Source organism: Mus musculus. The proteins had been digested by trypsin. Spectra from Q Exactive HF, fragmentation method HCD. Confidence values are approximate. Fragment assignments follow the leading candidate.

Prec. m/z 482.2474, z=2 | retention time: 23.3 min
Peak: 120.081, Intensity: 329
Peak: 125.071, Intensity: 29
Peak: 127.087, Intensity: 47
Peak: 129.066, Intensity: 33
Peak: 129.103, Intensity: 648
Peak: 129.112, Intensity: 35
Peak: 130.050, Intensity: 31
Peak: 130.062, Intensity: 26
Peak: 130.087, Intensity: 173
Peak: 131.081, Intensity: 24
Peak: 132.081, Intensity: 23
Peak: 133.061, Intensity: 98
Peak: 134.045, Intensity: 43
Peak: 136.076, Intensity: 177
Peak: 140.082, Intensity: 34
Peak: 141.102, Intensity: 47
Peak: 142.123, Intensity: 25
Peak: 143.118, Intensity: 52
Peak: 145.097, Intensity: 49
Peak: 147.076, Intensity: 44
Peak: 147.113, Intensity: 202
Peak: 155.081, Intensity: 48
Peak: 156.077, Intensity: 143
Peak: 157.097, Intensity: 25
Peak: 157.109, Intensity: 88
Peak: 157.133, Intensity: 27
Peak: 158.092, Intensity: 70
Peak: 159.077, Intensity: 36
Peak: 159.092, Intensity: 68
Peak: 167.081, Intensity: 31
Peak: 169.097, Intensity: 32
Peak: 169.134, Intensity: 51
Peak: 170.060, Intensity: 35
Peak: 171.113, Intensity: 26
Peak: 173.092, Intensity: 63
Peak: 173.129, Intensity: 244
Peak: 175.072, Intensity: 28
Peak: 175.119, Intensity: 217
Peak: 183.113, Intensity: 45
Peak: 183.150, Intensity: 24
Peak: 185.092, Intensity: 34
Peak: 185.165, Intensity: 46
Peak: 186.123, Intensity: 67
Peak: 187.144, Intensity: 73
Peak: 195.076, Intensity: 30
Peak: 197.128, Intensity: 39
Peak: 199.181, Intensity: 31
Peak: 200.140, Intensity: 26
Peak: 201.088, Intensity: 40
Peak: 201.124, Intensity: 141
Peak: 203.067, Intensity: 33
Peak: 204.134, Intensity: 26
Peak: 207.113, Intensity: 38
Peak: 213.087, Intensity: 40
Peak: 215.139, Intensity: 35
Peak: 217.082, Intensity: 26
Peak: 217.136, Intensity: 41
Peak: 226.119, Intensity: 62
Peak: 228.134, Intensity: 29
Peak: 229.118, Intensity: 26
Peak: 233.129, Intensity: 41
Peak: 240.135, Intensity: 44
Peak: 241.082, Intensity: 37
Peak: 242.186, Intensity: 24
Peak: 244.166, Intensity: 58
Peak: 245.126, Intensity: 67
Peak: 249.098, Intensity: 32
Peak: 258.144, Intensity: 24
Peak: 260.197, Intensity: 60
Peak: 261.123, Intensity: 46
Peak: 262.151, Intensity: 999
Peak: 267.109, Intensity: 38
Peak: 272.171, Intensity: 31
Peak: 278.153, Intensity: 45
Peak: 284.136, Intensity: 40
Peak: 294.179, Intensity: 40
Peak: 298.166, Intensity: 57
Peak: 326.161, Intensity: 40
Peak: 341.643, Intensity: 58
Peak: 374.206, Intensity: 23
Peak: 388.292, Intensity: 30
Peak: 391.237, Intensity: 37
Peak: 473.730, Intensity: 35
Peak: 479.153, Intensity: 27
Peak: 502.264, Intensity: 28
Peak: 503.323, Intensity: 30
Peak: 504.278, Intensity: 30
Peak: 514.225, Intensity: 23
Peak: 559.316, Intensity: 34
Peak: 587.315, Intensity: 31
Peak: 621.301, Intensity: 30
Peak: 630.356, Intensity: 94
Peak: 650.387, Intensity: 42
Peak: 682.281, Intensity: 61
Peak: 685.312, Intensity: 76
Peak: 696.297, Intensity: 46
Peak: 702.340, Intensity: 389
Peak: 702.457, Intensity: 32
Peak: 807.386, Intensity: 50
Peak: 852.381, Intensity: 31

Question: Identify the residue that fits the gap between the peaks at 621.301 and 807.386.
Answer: Spacing 186.085 -> tryptophan (W), residue mass 186.079.

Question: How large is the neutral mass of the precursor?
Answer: The value is 962.480 Da, the product of (m/z − 1.00728) and 2.

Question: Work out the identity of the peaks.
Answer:
mz,ion
262.15,y2
702.34,b5
175.12,y1
157.11,y1-H2O
685.31,b5-NH3
158.09,y1-NH3
159.09,immonium W
245.13,y2-NH3
807.39,y6
326.16,b2-NH3
473.73,parent-NH3++
129.11,a1
559.32,a4
587.32,b4
621.30,y5

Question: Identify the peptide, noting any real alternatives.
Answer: RWMIDSR, probability 98%

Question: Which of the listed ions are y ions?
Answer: y1, y2, y5 and y6.